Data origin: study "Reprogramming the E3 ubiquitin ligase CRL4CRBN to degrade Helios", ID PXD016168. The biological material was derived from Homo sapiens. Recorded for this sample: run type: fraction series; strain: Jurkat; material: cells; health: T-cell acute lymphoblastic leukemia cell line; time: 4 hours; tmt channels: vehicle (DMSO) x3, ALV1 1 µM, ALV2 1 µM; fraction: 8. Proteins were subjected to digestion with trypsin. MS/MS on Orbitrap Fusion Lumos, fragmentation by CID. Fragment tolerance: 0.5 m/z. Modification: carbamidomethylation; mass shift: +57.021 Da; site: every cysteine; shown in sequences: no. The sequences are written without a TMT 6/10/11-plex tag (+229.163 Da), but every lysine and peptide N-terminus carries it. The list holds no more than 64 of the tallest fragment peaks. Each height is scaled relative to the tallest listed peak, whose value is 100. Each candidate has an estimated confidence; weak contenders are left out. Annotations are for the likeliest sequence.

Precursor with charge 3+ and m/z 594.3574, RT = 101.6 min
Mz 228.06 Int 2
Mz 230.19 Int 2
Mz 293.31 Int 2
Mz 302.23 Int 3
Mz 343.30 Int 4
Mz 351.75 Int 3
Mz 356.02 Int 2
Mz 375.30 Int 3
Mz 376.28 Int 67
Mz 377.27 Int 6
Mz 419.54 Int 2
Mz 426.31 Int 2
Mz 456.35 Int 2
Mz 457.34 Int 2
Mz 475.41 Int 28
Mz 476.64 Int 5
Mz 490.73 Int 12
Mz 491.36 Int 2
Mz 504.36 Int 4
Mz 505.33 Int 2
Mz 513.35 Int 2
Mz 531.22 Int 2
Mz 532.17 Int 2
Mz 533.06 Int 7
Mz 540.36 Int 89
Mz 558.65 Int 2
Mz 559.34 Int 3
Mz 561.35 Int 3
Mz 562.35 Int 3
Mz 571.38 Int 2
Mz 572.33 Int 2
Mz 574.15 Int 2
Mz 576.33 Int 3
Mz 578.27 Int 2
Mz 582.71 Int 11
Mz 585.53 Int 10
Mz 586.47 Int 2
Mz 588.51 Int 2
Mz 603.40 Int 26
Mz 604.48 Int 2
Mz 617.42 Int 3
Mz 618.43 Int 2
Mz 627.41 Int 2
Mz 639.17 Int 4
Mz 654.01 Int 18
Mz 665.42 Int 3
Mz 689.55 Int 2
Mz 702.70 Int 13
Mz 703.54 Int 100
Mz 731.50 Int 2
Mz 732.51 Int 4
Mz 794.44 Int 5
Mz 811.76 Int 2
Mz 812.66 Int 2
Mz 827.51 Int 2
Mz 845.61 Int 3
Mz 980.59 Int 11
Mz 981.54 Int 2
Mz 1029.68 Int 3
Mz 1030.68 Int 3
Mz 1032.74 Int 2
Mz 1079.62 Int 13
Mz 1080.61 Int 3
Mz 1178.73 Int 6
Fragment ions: 376.28 y1, 475.41 y2, 603.40 y3, 302.23 y3++, 702.70 y4, 351.75 y4++, 343.30 b1, 665.42 b5, 794.44 b6, 980.59 b8, 490.73 b8++, 1079.62 b9, 540.36 b9++, 1178.73 b10, 654.01 b11++, 703.54 b12++, 576.33 b4-H2O, 585.53 y9-H2O++ or y3-H2O, 377.27 y1 M+1, 604.48 y3 M+1, 981.54 b8 M+1, 1080.61 b9 M+1
Shortlist:
1) LGPPAEGEVVQVK	0.99
Modifications: only the fixed ones
Elemental formula: C75[13C]8H139N17[15N]2O23
Calculated monoisotopic mass: 1780.0500 Da
Matched intensity: 79%
Backbone bonds with an ion: 8 of 12
Protein's organism: Homo sapiens
Order taken from the database: G2-A5, G7-E8